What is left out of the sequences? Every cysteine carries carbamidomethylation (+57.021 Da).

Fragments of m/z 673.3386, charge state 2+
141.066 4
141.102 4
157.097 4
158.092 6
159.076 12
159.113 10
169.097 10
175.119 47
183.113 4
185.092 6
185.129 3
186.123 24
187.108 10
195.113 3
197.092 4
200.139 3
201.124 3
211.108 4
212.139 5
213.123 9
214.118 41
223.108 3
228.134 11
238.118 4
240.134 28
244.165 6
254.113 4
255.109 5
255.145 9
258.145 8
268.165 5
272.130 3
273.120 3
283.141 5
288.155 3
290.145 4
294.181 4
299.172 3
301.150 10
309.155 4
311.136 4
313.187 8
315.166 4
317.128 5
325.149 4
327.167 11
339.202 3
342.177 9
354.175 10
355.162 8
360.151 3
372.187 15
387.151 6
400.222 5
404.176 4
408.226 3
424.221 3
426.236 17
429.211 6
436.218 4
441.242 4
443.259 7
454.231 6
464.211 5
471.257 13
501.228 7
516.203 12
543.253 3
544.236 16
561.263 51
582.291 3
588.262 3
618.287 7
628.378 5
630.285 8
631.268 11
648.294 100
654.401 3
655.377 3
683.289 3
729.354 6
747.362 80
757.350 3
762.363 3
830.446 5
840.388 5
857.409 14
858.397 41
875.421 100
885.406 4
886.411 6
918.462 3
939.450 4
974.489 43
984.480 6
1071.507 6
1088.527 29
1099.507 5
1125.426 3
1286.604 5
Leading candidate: ASVNVQVSPSSDR
Probability correct: 0.99
Calculated mass: 1344.6634 Da | Precursor mass error: -0.5 ppm | Backbone bonds with an ion: 10 of 12 | Protein: Aconitate hydratase, mitochondrial (MMYC01_203991, A0A175W3J0) | Neutral mass: 1344.663 Da | Residues the ladder does not order: A1-S2
Assigned peaks: {"y1": 175.119, "y2": 290.145, "y4": 464.211, "y5": 561.263, "y6": 648.294, "y7": 747.362, "y8": 875.421, "y9": 974.489, "y10": 1088.527, "b2": 159.076, "b3": 258.145, "b4": 372.187, "b5": 471.257, "y1-NH3": 158.092, "y2-NH3": 273.120, "y3-NH3": 360.151, "y5-H2O": 543.253, "y5-NH3": 544.236, "y6-H2O": 630.285, "y6-NH3": 631.268, "y7-H2O": 729.354, "y8-H2O": 857.409, "y8-NH3": 858.397, "y8-H2O^2": 429.211, "y10-NH3": 1071.507, "b2-H2O": 141.066, "b3-H2O": 240.134, "b4-H2O": 354.175, "b4-NH3": 355.162, "b5-NH3": 454.231, "b6-NH3": 582.291, "a5": 443.259, "int. SP-CO": 157.097, "int. SV-CO": 159.113, "int. SV-H2O": 169.097, "int. SP": 185.092, "int. VN-CO": 186.123, "int. SV": 187.108, "int. VQ-CO": 200.139, "int. VN": 214.118, "int. VQ": 228.134, "int. SVN-H2O": 283.141, "int. SVN": 301.150, "int. VNV": 313.187, "int. QVS": 315.166, "int. NVQ": 342.177, "int. PSSD": 387.151, "int. SVNV": 400.222, "int. VNVQ": 441.242}

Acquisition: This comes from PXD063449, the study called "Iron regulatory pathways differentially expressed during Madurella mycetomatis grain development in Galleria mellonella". The sample material stems from Madurella mycetomatis. Protein cleavage by trypsin. Tandem mass spectra were obtained on Q Exactive by means of HCD fragmentation.